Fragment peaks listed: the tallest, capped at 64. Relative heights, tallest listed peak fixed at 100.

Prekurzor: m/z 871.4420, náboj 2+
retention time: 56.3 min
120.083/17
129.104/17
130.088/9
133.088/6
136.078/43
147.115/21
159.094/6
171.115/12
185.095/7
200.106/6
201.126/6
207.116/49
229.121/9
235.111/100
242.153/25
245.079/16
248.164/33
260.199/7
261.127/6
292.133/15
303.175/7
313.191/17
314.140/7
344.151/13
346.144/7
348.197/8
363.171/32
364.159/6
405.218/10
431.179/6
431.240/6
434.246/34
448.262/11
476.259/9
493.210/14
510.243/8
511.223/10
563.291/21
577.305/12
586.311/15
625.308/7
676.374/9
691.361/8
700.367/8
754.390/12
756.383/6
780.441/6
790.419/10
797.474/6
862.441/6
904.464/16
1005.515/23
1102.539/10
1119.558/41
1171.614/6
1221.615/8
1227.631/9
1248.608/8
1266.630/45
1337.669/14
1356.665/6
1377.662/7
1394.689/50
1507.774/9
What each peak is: y1 +K (147.115), y2 +T (248.164), y3 +W (434.246), y4 +E (563.291), y5 +L (676.374), y6 +N (790.419), y7 +N (904.464), y8 +T (1005.515), y9 +N (1119.558), y10 +F (1266.630), y11 +A (1337.669), y12 +G (1394.689), y13 +I (1507.774), y13^2 (754.390), b2 +YA (235.111), b3 +I (348.197), b4 +G (405.218), b5 +A (476.259), y1-H2O (129.104), y1-NH3 (130.088), y9-NH3 (1102.539), y10-H2O (1248.608), y10-NH3^2 (625.308), y12-NH3 (1377.662), a2 (207.116), a5 (448.262), p-H2O^2 (862.441), int. IG (171.115), int. AIG (242.153), int. AIGA (313.191), int. FNT (363.171), F immonium (120.083), Y immonium (136.078), W immonium (159.094)
Putative peptide: YAIGAFNTNNLEWTK 0.99
Chemical formula: C80H116N20O24; Matched intensity: 74%; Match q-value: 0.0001; From protein: Class II fructose-bisphosphate aldolase (RAK27_14945, A0AAW9KCY8); Protein positions: 18-32; Residues the ladder does not order: Y1-A2

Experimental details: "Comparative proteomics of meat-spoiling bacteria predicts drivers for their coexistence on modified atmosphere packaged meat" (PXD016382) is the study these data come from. Conditions of this sample: material: bacterial cells; medium: meat simulation medium; time: exponential growth phase. The peptides result from digestion with trypsin. Fragment spectra were generated by HCD and measured on Q Exactive HF-X.